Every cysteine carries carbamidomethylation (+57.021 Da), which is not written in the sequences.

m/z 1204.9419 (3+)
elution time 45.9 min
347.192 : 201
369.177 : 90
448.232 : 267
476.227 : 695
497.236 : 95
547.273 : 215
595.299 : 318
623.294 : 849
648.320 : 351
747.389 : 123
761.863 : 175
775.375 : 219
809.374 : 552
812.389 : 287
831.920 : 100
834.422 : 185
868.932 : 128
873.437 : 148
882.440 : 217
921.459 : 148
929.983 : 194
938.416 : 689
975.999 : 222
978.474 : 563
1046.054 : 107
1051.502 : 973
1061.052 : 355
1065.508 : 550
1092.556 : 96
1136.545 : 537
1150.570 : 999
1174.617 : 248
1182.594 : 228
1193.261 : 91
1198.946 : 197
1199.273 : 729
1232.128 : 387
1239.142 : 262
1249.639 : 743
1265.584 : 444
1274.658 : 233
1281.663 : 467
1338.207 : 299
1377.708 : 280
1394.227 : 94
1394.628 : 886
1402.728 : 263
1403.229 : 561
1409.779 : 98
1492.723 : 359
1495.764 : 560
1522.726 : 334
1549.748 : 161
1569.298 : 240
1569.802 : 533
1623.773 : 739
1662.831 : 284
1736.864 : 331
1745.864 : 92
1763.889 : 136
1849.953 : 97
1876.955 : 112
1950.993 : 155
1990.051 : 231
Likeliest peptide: (-17.03)-QLNHFWEIVVQDGITLITKEEASGSSVTAEEAK, 99%
Mods: cyclisation to pyroglutamate on the N-terminus | Matched intensity: 97% | Source protein: X-ray repair cross-complementing protein 5 (XRCC5, P13010) | Neutral mass: 3611.804 Da | Residues the ladder does not order: Q1-H4, E31-K33
Matched peaks:
347.192 : 201 "y3"
369.177 : 90 "unknown"
448.232 : 267 "a4"
476.227 : 695 "b4"
497.236 : 95 "unknown"
547.273 : 215 "y5"
595.299 : 318 "a5"
623.294 : 849 "b5"
648.320 : 351 "y6"
747.389 : 123 "y7"
761.863 : 175 "y15²⁺"
775.375 : 219 "b13²⁺"
809.374 : 552 "b6"
812.389 : 287 "y16²⁺"
831.920 : 100 "b14²⁺"
834.422 : 185 "y8"
868.932 : 128 "y17²⁺"
873.437 : 148 "b15-H2O²⁺"
882.440 : 217 "b15²⁺"
921.459 : 148 "y9"
929.983 : 194 "b16-H2O²⁺"
938.416 : 689 "b7"
975.999 : 222 "y19²⁺"
978.474 : 563 "y10"
1046.054 : 107 "b18²⁺"
1051.502 : 973 "b8"
1061.052 : 355 "y21²⁺"
1065.508 : 550 "y11"
1092.556 : 96 "unknown"
1136.545 : 537 "y12"
1150.570 : 999 "b9"
1174.617 : 248 "b20²⁺"
1182.594 : 228 "y23²⁺"
1193.261 : 91 "unknown"
1198.946 : 197 "precursor-H2O³⁺"
1199.273 : 729 "precursor-NH3³⁺"
1232.128 : 387 "y24²⁺"
1239.142 : 262 "b21²⁺"
1249.639 : 743 "b10"
1265.584 : 444 "y13"
1274.658 : 233 "b22²⁺"
1281.663 : 467 "y25²⁺"
1338.207 : 299 "y26²⁺"
1377.708 : 280 "b11"
1394.227 : 94 "unknown"
1394.628 : 886 "y14"
1402.728 : 263 "y27²⁺"
1403.229 : 561 "y27²⁺ isotope"
1409.779 : 98 "unknown"
1492.723 : 359 "b12"
1495.764 : 560 "y28²⁺"
1522.726 : 334 "y15"
1549.748 : 161 "b13"
1569.298 : 240 "b29²⁺"
1569.802 : 533 "b29²⁺ isotope"
1623.773 : 739 "y16"
1662.831 : 284 "b14"
1736.864 : 331 "y17"
1745.864 : 92 "b15-H2O"
1763.889 : 136 "b15"
1849.953 : 97 "y18"
1876.955 : 112 "b16"
1950.993 : 155 "y19"
1990.051 : 231 "b17"

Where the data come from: The specimen is from Homo sapiens. Experimental condition: strain: HEK293T; material: cells; treatment: MAGED2 R446C bait; genotype: MAGED2 R446C. Proteins were cut into peptides with trypsin. Fragmentation used: HCD.